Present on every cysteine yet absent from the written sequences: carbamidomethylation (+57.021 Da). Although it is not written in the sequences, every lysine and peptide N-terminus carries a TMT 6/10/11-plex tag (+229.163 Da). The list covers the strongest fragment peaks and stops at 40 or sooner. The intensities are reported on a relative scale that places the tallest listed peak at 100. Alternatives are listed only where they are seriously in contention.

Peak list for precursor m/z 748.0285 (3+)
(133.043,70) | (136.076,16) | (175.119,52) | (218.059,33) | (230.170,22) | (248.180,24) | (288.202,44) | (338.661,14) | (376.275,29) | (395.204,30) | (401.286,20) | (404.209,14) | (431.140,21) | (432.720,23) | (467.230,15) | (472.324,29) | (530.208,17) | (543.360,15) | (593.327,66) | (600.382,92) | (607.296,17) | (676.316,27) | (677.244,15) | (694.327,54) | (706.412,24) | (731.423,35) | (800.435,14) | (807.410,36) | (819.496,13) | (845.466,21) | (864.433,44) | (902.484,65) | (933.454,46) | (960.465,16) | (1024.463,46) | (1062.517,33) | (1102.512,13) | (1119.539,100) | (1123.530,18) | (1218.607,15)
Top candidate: M[+15.9949]ETSLGCVGCGNMGAAILR 99%
PTMs: oxidation on M1
Molecular formula: C87[13C]4H157N26[15N]O30S4
Precursor error: +2.7 ppm
Matched intensity: 72%
Bonds covered: 16 of 18
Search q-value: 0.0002
Taxon: Oceanidesulfovibrio marinus
Residues whose order the peaks leave open: M1-T3
Peak annotations:
ion	m/z
y1	175.119
y2	288.202
y3	401.286
y4	472.324
y5	543.360
y6	600.382
y7	731.423
y8	845.466
y9	902.484
y10	1062.517
y11	1119.539
y12	1218.607
b3	607.296
b4	694.327
b5	807.410
b6	864.433
b7	1024.463
b8	1123.530
y11-NH3	1102.512
b4-H2O	676.316
b6-CH4SO	800.435
b7-CH4SO	960.465
internal-GC	218.059
imm. C(cam)	133.043
whole tag	230.170

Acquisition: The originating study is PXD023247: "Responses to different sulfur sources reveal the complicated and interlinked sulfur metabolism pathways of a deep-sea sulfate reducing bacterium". The sample was sourced from Oceanidesulfovibrio marinus. Recorded for this sample: run type: fraction series; strain: CS1; material: cells. The protease used was trypsin. Tandem mass spectra were obtained on Q Exactive Plus by means of HCD fragmentation.